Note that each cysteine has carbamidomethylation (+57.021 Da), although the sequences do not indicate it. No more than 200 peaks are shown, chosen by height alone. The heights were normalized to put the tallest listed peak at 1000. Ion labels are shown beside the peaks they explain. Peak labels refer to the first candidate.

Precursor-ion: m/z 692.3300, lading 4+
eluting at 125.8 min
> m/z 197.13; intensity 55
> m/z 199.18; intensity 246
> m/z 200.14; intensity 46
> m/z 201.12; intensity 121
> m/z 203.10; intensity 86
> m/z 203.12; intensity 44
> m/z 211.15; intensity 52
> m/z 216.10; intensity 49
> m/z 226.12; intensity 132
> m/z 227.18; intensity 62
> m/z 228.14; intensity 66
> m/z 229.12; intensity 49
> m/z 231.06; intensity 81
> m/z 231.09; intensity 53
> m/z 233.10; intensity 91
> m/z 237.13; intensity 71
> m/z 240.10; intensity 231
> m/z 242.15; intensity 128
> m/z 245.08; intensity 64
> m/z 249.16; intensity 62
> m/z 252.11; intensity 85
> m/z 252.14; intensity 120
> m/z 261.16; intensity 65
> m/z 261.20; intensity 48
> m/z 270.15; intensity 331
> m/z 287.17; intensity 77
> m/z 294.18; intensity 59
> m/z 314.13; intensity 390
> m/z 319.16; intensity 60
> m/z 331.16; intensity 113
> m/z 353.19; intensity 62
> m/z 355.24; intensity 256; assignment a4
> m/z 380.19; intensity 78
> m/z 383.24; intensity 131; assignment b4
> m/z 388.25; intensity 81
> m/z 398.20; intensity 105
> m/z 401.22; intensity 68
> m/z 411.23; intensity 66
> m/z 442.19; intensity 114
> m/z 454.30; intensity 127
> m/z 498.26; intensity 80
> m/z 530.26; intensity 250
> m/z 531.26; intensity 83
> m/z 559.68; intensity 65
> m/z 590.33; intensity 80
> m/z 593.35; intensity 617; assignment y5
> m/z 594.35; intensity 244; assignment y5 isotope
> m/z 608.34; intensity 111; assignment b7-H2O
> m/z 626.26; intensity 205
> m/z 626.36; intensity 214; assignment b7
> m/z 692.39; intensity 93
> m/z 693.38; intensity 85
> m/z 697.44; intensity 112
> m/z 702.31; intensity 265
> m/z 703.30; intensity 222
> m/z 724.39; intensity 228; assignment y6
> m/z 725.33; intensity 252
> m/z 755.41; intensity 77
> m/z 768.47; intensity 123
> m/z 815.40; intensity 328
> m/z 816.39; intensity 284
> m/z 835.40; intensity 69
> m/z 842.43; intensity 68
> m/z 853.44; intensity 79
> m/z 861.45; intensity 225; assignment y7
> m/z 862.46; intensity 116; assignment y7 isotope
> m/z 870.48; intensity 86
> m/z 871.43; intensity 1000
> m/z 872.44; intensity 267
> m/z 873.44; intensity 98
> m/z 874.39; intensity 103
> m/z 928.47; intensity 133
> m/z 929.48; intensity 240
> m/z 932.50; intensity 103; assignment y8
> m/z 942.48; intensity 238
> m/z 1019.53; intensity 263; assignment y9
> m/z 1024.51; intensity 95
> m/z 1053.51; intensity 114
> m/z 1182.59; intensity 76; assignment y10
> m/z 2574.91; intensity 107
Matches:
1. APLTATAPQ(deam)LDDEEMYSAHMPAHLR	toss-up, 55%
2. APLTATAPQLDDEEMYSAHMPAHLR as its M+1 isotope	long shot, 30%
Taxon: Homo sapiens

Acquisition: In terms of species, the sample is from Homo sapiens. Conditions of this sample: material: colon mucosa biopsy (sigmoid); clinical group: ulcerative colitis (non-inflamed tissue); method: nanoLC C18, Q Exactive Plus, positive DDA, label-free. For digestion, trypsin was used. Tandem mass spectra were obtained by HCD.